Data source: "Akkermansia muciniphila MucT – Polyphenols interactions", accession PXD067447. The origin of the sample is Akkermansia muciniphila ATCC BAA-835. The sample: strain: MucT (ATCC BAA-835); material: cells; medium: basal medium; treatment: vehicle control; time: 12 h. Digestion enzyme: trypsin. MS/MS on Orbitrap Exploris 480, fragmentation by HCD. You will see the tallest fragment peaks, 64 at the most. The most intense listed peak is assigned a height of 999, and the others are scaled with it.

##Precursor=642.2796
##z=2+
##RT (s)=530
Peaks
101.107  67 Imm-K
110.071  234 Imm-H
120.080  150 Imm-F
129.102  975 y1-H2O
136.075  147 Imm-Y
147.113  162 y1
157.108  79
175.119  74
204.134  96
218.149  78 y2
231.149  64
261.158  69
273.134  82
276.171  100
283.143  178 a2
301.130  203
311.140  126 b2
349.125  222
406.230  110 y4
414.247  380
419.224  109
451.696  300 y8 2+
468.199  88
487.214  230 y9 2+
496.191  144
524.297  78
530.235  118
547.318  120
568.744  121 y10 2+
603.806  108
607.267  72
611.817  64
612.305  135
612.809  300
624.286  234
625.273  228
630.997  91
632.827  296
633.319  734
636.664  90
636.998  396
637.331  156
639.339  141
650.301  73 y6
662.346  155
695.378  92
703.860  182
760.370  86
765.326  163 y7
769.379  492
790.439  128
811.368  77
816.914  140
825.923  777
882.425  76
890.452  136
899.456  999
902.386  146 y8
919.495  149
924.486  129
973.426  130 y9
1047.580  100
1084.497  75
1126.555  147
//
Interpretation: FYAHDEN(deam)STAK [very likely]
Modified residues: deamidation on N7; Elemental formula: C56H78N14O21; Intensity explained: 27%; Backbone bonds with an ion: 8 of 10; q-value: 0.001; From protein: Small ribosomal subunit protein uS17 (rpsQ, B2UMT0); Protein positions: 53-63; Neutral mass: 1282.545 Da; Order not fixed by the main ion series: E6-N7, S8-T9